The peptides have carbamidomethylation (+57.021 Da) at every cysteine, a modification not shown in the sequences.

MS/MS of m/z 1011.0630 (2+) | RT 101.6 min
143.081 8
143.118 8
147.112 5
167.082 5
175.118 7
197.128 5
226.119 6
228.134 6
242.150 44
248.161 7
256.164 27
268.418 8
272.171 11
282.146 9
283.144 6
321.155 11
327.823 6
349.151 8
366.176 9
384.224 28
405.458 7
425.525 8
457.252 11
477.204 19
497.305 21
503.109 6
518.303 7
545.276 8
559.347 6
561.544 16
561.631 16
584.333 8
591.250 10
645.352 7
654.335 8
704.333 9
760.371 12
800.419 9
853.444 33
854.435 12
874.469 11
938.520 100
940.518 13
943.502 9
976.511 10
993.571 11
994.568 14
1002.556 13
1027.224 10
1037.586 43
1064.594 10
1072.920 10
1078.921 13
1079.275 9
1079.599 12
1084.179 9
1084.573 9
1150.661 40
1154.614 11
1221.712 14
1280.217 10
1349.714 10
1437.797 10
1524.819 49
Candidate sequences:
1. [Carbamyl]-VLQLSDTAIVPIGYHVPR (prob. 99%)
Calculated monoisotopic mass: 2020.1106 Da; Mass error: +0.4 ppm; Intensity explained: 55%; Bond coverage: 11 of 17; Taxon: Homo sapiens; Observed mass: 2020.111 Da; Order not shown by the fragments: D6-T7, P11-V16
Peak labels:
- y1, 175.12
- y2, 272.17
- y8, 938.52
- y9, 1037.59
- y10, 1150.66
- y11, 1221.71
- y13, 1437.80
- y14, 1524.82
- b1, 143.08
- b2, 256.16
- b3, 384.22
- b4, 497.31
- b5, 584.33
- b7, 800.42
- y5-NH3, 654.34
- y16-H2O^2, 874.47
- b8-H2O, 853.44
- b8-NH3, 854.44
- p-NH3^2, 1002.56
- int. VP, 197.13
- int. LQ, 242.15

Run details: organism=Homo sapiens. Conditions of this sample: strain: NB4; material: cells; medium: RPMI-1640; method: label-free nanoLC-MS/MS, Q Exactive, Top10 HCD. Protein cleavage by trypsin. Tandem mass spectra were obtained by HCD.